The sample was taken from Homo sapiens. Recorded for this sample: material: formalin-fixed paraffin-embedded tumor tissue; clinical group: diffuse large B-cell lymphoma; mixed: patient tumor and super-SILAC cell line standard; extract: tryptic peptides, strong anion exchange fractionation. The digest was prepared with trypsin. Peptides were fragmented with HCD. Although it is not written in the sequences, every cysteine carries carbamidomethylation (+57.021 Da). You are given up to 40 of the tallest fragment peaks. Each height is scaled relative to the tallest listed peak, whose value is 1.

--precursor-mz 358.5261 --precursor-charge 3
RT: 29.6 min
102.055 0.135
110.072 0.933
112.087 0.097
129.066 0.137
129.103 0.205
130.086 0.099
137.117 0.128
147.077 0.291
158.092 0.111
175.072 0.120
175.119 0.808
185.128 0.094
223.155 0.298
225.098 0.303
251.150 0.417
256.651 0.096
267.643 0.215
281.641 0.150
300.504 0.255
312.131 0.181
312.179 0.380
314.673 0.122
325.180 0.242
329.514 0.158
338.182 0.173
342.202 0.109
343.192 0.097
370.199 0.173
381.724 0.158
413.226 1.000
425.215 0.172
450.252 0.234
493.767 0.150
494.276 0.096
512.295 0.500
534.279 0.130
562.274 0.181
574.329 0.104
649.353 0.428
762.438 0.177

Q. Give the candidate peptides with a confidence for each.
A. SSHLHVTHR
Est. probability: 99%

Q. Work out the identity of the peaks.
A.
413.226 → y3
110.072 → imm. H
175.119 → y1
512.295 → y4
649.353 → y5
251.150 → internal-HL
312.179 → y2
225.098 → internal-SH
223.155 → internal-HL-CO
147.077 → a2
300.504 → y7+++
325.180 → y5++
450.252 → y7++
562.274 → b5
312.131 → b3
762.438 → y6
338.182 → internal-SHL
425.215 → b4
329.514 → y8+++
381.724 → y6++
281.641 → b5++
493.767 → y8++
534.279 → a5
175.072 → b2
158.092 → y1-NH3
112.087 → imm. R-NH3
256.651 → y4++